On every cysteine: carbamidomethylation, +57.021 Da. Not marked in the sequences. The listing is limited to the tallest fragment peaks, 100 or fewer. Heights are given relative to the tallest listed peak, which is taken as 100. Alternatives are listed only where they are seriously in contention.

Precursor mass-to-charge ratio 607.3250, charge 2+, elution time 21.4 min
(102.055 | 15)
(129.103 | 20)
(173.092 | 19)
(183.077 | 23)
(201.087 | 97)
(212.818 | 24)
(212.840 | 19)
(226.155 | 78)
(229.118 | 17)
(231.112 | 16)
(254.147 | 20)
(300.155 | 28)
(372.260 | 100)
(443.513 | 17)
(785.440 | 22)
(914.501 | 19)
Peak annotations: 372.260 y3 +PKK; 201.087 b2 +EA; 300.155 b3 +V; 129.103 y1-H2O; 183.077 b2-H2O; 102.055 a1; 173.092 a2; 226.155 int PK; 229.118 int VE
Candidates, best first: {"EAVEALGGDPKK": 0.90}
Mods: none
Formula: C52H88N14O19
Monoisotopic mass: 1212.6350 Da
Stretches of unproven order: E1-A2, E4-D9, P10-K12

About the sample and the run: Biological source: Microbacterium sp. LEw-1055. Digestion was done with trypsin. Run on Q Exactive HF.